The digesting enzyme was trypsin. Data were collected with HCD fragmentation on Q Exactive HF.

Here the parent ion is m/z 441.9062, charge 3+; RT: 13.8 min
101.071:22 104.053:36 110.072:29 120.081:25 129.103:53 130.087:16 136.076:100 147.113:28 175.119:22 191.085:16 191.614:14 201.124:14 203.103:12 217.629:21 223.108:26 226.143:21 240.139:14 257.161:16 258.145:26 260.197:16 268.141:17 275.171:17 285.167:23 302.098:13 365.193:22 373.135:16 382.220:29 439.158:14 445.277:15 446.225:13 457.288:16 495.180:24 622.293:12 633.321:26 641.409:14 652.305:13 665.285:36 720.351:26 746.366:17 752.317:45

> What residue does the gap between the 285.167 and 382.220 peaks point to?
Spacing 97.053 -> proline (P), residue mass 97.053.

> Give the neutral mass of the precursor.
1322.697 Da, found by subtracting 1.00728 from the m/z and multiplying the difference by 3.

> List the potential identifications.
QRPPVDDAAVQK
ID confidence: high, 99%
Also possible: none

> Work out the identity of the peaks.
129.103,y1-18
382.220,b3
147.113,y1
258.145,y2-17
285.167,b2
365.193,b3-17
101.071,a1
746.366,y7
268.141,b2-17
275.171,y2
130.087,y1-17
257.161,y2-18
373.135,int. DDAA
445.277,y4
240.139,b4^2
191.614,b3^2
302.098,int. DDA